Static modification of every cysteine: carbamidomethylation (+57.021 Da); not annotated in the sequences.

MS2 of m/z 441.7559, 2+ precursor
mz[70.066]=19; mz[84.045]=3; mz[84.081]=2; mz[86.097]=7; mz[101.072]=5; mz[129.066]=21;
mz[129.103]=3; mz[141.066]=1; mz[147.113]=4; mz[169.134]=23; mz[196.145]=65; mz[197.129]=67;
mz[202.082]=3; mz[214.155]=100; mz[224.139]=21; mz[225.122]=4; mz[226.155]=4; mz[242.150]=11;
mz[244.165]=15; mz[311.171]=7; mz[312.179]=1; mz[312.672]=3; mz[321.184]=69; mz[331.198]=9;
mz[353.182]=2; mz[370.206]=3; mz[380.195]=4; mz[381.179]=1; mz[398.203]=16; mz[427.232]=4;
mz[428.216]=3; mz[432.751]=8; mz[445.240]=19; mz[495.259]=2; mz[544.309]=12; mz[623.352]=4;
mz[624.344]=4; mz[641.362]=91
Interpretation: QIPVNSPK [99%]
Formula: C39H67N11O12
Calculated monoisotopic mass: 881.4971 Da
Precursor error: +0.2 ppm
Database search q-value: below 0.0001
Protein's organism: Frankia alni
Neutral mass: 881.497 Da
Ions assigned: 70.066 (imm P); 84.045 (imm Q-17); 84.081 (imm K-17); 86.097 (imm L/I); 101.072 (a1); 129.103 (y1-18); 147.113 (y1); 169.134 (int PV-28); 197.129 (int PV); 202.082 (int NS); 214.155 (a2); 224.139 (b2-18); 225.122 (b2-17); 226.155 (y2-18); 242.150 (b2); 244.165 (y2); 311.171 (int PVN); 312.179 (y6-18(2+)); 312.672 (y6-17(2+)); 321.184 (y6(2+)); 331.198 (y3); 398.203 (int PVNS); 427.232 (y4-18); 428.216 (y4-17); 432.751 (parent-18(2+)); 445.240 (y4); 495.259 (int PVNSP); 544.309 (y5); 623.352 (y6-18); 641.362 (y6)

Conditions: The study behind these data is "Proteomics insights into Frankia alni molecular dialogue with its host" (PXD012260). This one is from Frankia alni ACN14a. Recorded for this sample: strain: ACN14a. The protein sample was treated with trypsin for digestion. The instrument in this experiment was Q Exactive.